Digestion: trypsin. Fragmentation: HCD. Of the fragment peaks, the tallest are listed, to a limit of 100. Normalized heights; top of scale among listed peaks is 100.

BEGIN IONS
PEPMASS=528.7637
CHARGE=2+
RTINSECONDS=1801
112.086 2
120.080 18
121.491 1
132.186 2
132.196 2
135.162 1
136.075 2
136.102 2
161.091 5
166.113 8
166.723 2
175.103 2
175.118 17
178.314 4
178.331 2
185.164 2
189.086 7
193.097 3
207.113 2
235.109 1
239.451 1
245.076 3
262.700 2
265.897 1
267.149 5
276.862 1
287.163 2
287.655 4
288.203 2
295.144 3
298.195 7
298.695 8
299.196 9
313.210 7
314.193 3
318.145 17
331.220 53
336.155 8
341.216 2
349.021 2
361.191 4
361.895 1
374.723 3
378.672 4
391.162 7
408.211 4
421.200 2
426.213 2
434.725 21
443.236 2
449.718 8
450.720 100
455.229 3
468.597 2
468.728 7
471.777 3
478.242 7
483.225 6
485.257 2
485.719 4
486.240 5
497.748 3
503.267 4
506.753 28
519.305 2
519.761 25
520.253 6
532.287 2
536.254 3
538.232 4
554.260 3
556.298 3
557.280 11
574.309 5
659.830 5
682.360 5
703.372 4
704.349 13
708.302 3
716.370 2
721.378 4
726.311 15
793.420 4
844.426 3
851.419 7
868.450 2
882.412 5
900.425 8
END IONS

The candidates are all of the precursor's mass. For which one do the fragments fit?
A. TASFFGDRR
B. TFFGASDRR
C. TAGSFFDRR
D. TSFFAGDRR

D, sequence TSFFAGDRR. Matching the b and y ions to the spectrum gives 7 for A, 5 for B, 5 for C and 16 for D.

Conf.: very strong
Peaks accounted for: imm. R-NH3 at 112.086; imm. F at 120.080; a2+ at 161.091; y1+ at 175.118; b2+ at 189.086; internal SF-CO at 207.113; internal SF at 235.109; internal FF-CO at 267.149; y5++ at 287.655; internal FF at 295.144; y2-H2O+ at 313.210; y2-NH3+ at 314.193; b3-H2O+ at 318.145; y2+ at 331.220; b3+ at 336.155; y6++ at 361.191; internal FAGD at 391.162; y7-NH3++ at 426.213; y7++ at 434.725; a4+ at 455.229; y8++ at 478.242; b4+ at 483.225; y4-H2O+ at 485.257; y4-NH3+ at 486.240; y4+ at 503.267; prec-H2O++ at 519.761; prec-NH3++ at 520.253; b5-H2O+ at 536.254; b5+ at 554.260; y5-H2O+ at 556.298; y5-NH3+ at 557.280; y5+ at 574.309; y6-H2O+ at 703.372; y6-NH3+ at 704.349; b7-H2O+ at 708.302; y6+ at 721.378; b7+ at 726.311; y7-NH3+ at 851.419; y7+ at 868.450; b8+ at 882.412